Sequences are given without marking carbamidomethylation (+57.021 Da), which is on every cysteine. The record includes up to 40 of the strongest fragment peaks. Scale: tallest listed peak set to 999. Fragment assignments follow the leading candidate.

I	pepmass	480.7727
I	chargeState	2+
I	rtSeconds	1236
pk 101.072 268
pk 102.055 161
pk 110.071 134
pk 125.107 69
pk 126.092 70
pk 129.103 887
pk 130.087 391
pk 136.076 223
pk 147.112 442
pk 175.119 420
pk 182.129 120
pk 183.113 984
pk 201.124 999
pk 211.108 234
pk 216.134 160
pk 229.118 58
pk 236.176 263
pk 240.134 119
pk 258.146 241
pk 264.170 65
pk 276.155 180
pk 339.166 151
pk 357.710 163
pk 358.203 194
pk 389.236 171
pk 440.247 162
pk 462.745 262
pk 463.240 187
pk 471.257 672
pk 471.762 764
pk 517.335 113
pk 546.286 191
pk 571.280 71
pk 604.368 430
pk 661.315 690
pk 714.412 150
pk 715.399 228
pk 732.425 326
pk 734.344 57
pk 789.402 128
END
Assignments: 147.112 (y1) | 276.155 (y2) | 389.236 (y3) | 517.335 (y4) | 604.368 (y5) | 732.425 (y6) | 229.118 (b2) | 129.103 (y1-H2O) | 130.087 (y1-NH3) | 258.146 (y2-H2O) | 714.412 (y6-H2O) | 715.399 (y6-NH3) | 357.710 (y6-H2O++) | 358.203 (y6-NH3++) | 211.108 (b2-H2O) | 339.166 (b3-H2O) | 102.055 (a1) | 201.124 (a2) | 471.762 (prec-H2O++) | 216.134 (int SK) | 101.072 (immonium Q)
Match: EVQSKIEK
Conf.: 0.99
Chemical formula: C41H73N11O15
Calculated mass: 959.5288 Da
Explained intensity: 58%
Cleavages seen: 6 of 7
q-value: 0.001
Protein: Transgelin (TAGLN, Q01995)
Organism: Homo sapiens
Observed mass: 959.531 Da
Residues the ladder does not order: E1-V2

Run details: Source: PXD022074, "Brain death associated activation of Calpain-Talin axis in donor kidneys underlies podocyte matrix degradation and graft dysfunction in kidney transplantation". The sample analysed here came from Homo sapiens. Sample conditions: run type: fraction series; material: kidney cortex biopsy, pooled; fraction: gel slice 20. Proteolysis was carried out with trypsin. Tandem mass spectra were obtained on Q Exactive HF.